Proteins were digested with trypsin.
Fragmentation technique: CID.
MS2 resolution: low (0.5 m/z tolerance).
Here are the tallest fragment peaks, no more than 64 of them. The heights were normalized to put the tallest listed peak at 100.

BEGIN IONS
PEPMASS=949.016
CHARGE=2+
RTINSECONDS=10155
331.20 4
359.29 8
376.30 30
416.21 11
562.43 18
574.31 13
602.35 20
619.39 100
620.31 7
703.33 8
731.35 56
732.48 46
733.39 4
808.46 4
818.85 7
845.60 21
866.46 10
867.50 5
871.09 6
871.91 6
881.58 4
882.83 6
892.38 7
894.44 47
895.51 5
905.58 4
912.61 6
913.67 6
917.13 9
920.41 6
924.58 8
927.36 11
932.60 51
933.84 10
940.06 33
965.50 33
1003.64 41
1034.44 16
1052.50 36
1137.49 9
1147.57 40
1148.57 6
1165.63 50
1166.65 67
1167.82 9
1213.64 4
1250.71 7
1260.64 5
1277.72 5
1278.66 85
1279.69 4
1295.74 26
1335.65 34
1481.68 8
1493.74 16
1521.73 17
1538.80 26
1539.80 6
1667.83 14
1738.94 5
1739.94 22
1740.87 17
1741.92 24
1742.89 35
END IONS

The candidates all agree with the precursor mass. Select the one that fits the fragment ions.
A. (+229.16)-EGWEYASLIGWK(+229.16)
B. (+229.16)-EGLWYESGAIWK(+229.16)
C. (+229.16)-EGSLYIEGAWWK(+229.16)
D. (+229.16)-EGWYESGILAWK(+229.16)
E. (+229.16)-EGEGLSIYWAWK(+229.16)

A - (+229.16)-EGWEYASLIGWK(+229.16).

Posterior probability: 0.99
Assignments:
619.39,y3
1278.66,b9
1166.65,y8
731.35,b4
932.60,y6
1165.63,b8
894.44,b5
1003.64,y7
1147.57,b8-H2O
1052.50,b7
1335.65,b10
965.50,b6
940.06,p-H2O++
376.30,y1
1295.74,y9
1538.80,y11
845.60,y5
602.35,b3
562.43,y2
1521.73,b11
1493.74,a11
1034.44,b7-H2O
574.31,a3
416.21,b2
866.46,a5
1167.82,y8 isotope
703.33,a4
1481.68,y10
620.31,y3 isotope
1250.71,a9
1539.80,y11 isotope
1148.57,b8-H2O isotope
1277.72,y9-H2O
1260.64,b9-H2O
895.51,b5 isotope
331.20,a1
1279.69,b9 isotope